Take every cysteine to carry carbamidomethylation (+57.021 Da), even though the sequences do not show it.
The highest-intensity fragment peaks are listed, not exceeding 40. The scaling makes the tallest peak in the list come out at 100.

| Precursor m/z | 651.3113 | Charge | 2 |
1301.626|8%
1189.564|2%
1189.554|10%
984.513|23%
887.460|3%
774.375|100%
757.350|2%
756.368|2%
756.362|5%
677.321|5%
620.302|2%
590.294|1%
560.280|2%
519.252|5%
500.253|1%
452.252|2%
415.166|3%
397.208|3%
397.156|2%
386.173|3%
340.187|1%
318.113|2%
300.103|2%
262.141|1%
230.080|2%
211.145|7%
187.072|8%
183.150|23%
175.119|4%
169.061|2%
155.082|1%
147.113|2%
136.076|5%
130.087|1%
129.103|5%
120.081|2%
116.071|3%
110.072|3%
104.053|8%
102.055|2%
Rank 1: EGMPIPGTGGTER
Estimated confidence: 0.99
Molecular formula: C53H88N16O20S
Calculated mass: 1300.6082 Da
Precursor error: -0.1 ppm
Backbone bonds with an ion: 8 of 12
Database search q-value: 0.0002
Protein's organism: Trypanosoma brucei
Precursor neutral mass: 1300.608 Da
Annotated peaks: 175.119 [y1+] | 519.252 [y5+] | 620.302 [y6+] | 677.321 [y7+] | 774.375 [y8+] | 887.460 [y9+] | 984.513 [y10+] | 187.072 [b2+] | 318.113 [b3+] | 415.166 [b4+] | 756.362 [y8-H2O+] | 757.350 [y8-NH3+] | 169.061 [b2-H2O+] | 300.103 [b3-H2O+] | 397.156 [b4-H2O+] | 102.055 [a1+] | 1301.626 [precursor+] | 155.082 [internal PG] | 183.150 [internal PI-CO] | 211.145 [internal PI] | 104.053 [imm(M)]

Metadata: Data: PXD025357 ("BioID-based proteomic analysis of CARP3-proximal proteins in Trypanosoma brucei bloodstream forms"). Species of origin: Trypanosoma brucei. Conditions of this sample: material: cells; time: bloodstream form. The enzyme used for digestion was trypsin. For these measurements the instrument was Q Exactive. Where isotope peaks gave a fragment's charge, it was converted to its singly charged m/z.